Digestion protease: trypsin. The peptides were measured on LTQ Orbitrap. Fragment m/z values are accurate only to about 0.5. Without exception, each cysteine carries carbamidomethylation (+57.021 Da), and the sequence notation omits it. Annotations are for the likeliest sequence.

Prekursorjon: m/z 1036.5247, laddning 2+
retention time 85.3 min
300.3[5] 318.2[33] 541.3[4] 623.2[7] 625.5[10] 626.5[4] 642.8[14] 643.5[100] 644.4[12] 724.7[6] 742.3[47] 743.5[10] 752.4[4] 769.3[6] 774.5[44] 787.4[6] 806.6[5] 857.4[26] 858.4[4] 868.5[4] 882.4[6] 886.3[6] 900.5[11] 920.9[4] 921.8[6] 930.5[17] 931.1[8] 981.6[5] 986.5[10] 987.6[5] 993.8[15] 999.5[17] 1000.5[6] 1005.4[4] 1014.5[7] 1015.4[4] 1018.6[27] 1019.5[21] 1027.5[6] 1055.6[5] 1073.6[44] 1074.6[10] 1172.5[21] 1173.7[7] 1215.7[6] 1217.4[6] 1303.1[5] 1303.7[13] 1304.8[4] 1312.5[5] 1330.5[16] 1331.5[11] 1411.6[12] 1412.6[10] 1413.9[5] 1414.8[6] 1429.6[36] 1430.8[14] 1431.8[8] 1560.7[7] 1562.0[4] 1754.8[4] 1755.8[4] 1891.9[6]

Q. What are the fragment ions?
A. 318.2 y2; 643.5 y5; 742.3 y6; 857.4 y7; 986.5 y8; 1073.6 y9; 1172.5 y10; 1303.7 y11; 1560.7 y13; 930.5 y16^2; 769.3 b7; 900.5 b8; 999.5 b9; 1215.7 b11; 1330.5 b12; 1429.6 b13; 1754.8 b16; 1891.9 b17; 300.3 y2-H2O; 625.5 y5-H2O; 1055.6 y9-H2O; 623.2 b6-H2O; 752.4 b7-NH3; 882.4 b8-H2O; 981.6 b9-H2O; 1312.5 b12-H2O; 1411.6 b13-H2O; 1027.5 p-H2O^2; 626.5 y5-H2O isotope; 644.4 y5 isotope; 743.5 y6 isotope; 858.4 y7 isotope; 987.6 y8 isotope; 1000.5 b9 isotope; 1074.6 y9 isotope; 1173.7 y10 isotope; 1304.8 y11 isotope; 1331.5 b12 isotope; 1430.8 b13 isotope; 1755.8 b16 isotope

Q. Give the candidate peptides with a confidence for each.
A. IVGELEQMVSEDVPLDHR(+6.02) (0.99)

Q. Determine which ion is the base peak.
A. m/z 643.5 corresponds to y5, i.e. the last 5 residues (PLDHR), charge 1+.